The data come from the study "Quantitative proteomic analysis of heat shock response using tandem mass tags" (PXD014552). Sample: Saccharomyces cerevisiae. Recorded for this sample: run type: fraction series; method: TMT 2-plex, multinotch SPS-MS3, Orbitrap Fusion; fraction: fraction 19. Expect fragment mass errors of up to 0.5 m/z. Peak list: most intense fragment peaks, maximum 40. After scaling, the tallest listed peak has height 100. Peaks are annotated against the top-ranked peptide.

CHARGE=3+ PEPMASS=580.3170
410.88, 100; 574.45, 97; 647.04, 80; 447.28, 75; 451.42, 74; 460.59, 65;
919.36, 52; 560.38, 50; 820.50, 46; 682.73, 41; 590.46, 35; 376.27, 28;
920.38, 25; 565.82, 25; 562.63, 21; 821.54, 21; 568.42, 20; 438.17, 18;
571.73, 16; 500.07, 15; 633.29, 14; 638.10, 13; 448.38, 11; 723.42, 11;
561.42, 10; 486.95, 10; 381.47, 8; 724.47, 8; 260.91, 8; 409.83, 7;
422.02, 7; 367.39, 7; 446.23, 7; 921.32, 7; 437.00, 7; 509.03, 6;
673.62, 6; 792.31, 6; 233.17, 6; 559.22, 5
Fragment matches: 410.88 (y5(2+)), 574.45 (precursor-18(3+)), 647.04 (b9(2+)), 447.28 (y2), 451.42 (b6-18(2+)), 460.59 (b6(2+)), 919.36 (b6), 560.38 (y3), 820.50 (y5), 682.73 (b10(2+)), 590.46 (b8(2+)), 376.27 (y1), 920.38 (b6 M+1), 821.54 (y5 M+1), 438.17 (b2), 448.38 (y2 M+1), 723.42 (y4), 561.42 (y3 M+1), 381.47 (b4(2+)), 409.83 (b5(2+)), 509.03 (b7(2+))
Best candidate: [TMT6plex]-AHYC[Carbamidomethyl]GTPYLAK[TMT6plex]
How sure: confident
Modifications: a TMT 6/10/11-plex tag on the N-terminus, carbamidomethylation on C4 and a TMT 6/10/11-plex tag on K11
Monoisotopic mass: 1737.9278 Da
Bond coverage: 8 of 10
Taxon: Saccharomyces cerevisiae